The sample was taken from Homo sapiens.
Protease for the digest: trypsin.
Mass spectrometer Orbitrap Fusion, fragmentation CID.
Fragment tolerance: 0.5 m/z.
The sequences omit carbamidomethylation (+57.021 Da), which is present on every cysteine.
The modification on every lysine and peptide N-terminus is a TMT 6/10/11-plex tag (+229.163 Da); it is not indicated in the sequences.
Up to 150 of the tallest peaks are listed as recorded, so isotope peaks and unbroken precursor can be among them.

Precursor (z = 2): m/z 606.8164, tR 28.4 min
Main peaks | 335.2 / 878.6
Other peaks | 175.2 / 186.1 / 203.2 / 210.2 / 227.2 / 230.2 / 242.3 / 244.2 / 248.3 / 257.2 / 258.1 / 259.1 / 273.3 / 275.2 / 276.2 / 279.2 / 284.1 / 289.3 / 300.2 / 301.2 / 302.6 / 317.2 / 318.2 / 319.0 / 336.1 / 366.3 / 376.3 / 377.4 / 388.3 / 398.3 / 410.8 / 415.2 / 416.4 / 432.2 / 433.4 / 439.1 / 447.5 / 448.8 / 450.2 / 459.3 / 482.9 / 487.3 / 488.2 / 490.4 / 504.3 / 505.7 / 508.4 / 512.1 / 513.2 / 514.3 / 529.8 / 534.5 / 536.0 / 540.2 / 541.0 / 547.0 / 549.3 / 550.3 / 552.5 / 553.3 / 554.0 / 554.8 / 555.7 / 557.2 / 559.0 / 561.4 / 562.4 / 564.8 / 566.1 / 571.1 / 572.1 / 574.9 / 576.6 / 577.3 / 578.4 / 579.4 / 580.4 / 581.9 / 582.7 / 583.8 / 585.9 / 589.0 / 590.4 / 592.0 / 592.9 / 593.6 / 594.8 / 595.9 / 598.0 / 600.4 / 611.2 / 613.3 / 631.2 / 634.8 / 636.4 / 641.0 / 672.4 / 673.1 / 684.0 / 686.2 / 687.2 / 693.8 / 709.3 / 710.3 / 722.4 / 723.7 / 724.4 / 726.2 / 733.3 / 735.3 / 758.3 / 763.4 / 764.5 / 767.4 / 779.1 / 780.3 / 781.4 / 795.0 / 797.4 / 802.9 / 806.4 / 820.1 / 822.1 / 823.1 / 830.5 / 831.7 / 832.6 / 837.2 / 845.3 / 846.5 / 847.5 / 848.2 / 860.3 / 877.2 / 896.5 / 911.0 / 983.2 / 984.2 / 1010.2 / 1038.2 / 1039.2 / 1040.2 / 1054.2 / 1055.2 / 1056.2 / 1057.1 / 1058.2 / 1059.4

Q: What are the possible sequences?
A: SVALYDCR
Confidence: confident, 99%
Runners-up: none

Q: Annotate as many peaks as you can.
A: 317.2 -> b1+ | 318.2 -> y2-NH3+ | 335.2 -> y2+ | 416.4 -> b2+ | 487.3 -> b3+ | 488.2 -> b3+ 13C | 598.0 -> precursor-H2O++ | 600.4 -> b4+ | 763.4 -> b5+ | 764.5 -> b5+ 13C | 797.4 -> y6+ | 878.6 -> b6+ | 896.5 -> y7+

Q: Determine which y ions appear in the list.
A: y2, y6 and y7.

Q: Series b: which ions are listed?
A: b1, b2, b3, b4, b5 and b6.